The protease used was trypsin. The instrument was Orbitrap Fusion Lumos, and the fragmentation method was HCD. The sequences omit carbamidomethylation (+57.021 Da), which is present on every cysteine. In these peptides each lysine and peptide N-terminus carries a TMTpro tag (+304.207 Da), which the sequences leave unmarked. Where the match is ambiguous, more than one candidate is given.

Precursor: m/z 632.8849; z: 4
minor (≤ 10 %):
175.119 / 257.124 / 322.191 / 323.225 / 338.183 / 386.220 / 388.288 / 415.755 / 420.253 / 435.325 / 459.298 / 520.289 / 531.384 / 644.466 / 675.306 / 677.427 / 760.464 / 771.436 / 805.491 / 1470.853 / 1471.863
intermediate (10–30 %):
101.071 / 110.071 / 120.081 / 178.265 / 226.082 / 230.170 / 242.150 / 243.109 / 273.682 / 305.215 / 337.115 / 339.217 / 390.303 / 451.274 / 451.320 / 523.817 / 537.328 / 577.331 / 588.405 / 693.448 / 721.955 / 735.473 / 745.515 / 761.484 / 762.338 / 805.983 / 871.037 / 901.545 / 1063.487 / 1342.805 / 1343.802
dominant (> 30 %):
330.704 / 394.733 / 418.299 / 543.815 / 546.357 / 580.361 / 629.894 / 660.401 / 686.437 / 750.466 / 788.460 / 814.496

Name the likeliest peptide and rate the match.
1) LQNQLQGAIVIERPNVK	almost certain

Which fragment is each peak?
y1 451.32 | y4 761.48 | y5^2 459.30 | y6^2 523.82 | y7^2 580.36 | y8^2 629.89 | y9^2 686.44 | y10^2 721.96 | y11^2 750.47 | y12^2 814.50 | y13^2 871.04 | b1 418.30 | b2 546.36 | b3 660.40 | b4 788.46 | b5 901.55 | y9-18^2 677.43 | y12-18^2 805.49 | y12-17^2 805.98 | b4-17 771.44 | a1 390.30 | a4 760.46 | int(QL) 242.15 | int(QN) 243.11 | int(QGA) 257.12 | immonium Q 101.07 | whole tag 305.22

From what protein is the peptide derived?
Vacuolar protein sorting-associated protein 4B (Vps4b, P46467), residues 116 to 132.